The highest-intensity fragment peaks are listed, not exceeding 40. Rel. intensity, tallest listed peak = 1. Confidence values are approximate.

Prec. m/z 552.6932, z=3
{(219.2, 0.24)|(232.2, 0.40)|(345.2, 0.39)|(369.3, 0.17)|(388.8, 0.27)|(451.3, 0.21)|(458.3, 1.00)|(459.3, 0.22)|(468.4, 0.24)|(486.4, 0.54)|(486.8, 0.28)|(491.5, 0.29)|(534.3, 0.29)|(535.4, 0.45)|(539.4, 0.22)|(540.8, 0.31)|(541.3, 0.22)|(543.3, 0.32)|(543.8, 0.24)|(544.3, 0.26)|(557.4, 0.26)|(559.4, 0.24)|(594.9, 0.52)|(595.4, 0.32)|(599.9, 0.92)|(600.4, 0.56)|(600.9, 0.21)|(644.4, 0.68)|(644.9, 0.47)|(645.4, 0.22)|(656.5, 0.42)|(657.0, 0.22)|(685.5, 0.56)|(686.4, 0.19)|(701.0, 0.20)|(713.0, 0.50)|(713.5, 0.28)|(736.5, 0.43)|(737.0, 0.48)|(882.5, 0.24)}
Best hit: LAAIVAK[+304.2054]QVLLGR, secure, 99%
Elemental formula: C69[13C]7H138N21[15N]O18; Theoretical neutral mass: 1655.0765 Da; Precursor mass error: -11.3 ppm; Matched intensity: 58%; Bond coverage: 10 of 12
Annotated peaks:
y2: 232.2
y3: 345.2
b4: 369.3
y4: 458.3
y4 M+1: 459.3
b5: 468.4
b7(2+): 486.4
y11(3+): 491.5
b6: 539.4
y5: 557.4
y7(2+): 559.4
y8(2+): 594.9
b9(2+): 599.9
y9(2+): 644.4
b10(2+): 656.5
y6: 685.5
y6 M+1: 686.4
y10(2+): 701.0
b11(2+): 713.0
y11(2+): 736.5

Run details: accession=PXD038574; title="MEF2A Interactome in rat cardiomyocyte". Sampled organism(s): Rattus norvegicus. Sample details: strain: Sprague Dawley; material: primary neonatal cardiomyocytes; treatment: anti-Flag immunoprecipitation; medium: DMEM/F12 with 10% fetal bovine serum; mixed conditions: 3 Flag-MEF2A transfected and 3 non-transfected control IPs. Digestion: trypsin. MS instrument: Orbitrap Fusion | fragmentation: CID. The fragment scans are low resolution (about ±0.5 m/z).